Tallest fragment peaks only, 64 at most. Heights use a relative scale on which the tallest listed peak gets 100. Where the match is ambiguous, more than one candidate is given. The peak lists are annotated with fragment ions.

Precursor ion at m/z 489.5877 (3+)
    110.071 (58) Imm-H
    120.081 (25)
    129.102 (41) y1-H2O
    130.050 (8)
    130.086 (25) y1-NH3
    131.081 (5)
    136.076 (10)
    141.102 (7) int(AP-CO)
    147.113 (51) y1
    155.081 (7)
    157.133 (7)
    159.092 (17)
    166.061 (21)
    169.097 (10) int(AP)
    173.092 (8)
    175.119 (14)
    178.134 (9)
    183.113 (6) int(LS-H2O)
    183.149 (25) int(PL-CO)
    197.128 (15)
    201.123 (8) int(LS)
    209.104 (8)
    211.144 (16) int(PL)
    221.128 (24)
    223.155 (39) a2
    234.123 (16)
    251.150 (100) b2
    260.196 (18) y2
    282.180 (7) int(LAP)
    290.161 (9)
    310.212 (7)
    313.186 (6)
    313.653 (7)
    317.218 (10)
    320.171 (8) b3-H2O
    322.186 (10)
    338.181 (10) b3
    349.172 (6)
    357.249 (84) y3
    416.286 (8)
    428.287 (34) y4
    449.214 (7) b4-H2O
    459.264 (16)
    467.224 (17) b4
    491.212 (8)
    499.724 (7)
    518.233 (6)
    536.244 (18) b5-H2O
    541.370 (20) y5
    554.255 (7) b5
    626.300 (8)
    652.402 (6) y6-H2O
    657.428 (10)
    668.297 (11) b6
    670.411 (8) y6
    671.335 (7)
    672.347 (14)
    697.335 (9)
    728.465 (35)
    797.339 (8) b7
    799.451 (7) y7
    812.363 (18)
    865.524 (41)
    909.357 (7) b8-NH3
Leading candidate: HLSESNEELAPLK (0.99)
PTMs: none | Theoretical neutral mass: 1465.7413 Da | Intensity explained: 60% | Cleavages seen: 11 of 12 | Protein: UDP-glucose:glycoprotein glucosyltransferase (LOC118262403, A0A9R0CUB4) | Protein positions: 309-321 | Protein's organism: Spodoptera frugiperda | Measured neutral mass: 1465.741 Da | Residues the ladder does not order: H1-L2

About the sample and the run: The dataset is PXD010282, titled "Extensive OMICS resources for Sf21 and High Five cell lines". The study covers Spodoptera frugiperda and Trichoplusia ni. Sample details: strain: Sf21; material: cells; extract: tryptic peptides, high pH reversed-phase prefractionated; method: MaxQuant Andromeda peak list, HCD FTMS. Digestion enzyme: trypsin. These are deconvoluted peaks, so an ion of higher charge, the precursor included, can appear at its 1+ m/z.